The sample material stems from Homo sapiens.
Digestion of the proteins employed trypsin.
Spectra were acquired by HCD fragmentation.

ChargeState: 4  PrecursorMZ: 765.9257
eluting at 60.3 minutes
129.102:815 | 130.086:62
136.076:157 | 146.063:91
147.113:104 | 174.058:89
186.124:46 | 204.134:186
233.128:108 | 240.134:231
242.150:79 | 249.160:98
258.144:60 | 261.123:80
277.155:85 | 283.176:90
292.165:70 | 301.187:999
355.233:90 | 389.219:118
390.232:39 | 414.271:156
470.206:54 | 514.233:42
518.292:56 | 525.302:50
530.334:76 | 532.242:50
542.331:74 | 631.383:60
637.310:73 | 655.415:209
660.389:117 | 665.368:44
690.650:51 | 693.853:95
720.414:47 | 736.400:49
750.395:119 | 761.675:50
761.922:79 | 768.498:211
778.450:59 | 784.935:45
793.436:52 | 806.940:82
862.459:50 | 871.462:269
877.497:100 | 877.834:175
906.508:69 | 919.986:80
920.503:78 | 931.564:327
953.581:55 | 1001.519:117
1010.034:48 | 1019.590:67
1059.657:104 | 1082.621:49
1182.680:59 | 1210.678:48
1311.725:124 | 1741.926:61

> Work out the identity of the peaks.
mz,ion
129.102,y1-H2O
130.086,y1-NH3
136.076,imm Y
146.063,a1
147.113,y1
174.058,b1
186.124,y2-H2O
204.134,y2
233.128,internal PY-CO
240.134,internal EK-H2O
242.150,internal LQ
249.160,internal YL-CO
258.144,internal EK
261.123,internal PY
277.155,internal YL
283.176,y3-H2O
292.165,internal YK
301.187,y3
355.233,internal LLQ
389.219,internal PYK
414.271,y4
514.233,b4-H2O
525.302,y5-NH3
530.334,y9++
532.242,b4
542.331,y5
637.310,b10++
655.415,y6
660.389,y11++
665.368,internal PYKYL
693.853,b11++
750.395,b12++
761.675,precursor-NH3++++
761.922,precursor-NH3++++ isotope
768.498,y7
778.450,internal PYKYLL
806.940,b13++
862.459,b14-H2O++
871.462,b14++
877.497,y22+++
877.834,y22+++ isotope
919.986,b15++
931.564,y8
1001.519,b16++
1059.657,y9
1741.926,b14

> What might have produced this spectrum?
{"(ac)-MEKTQETVQRILLEPYKYLLQLPGK": "99%"}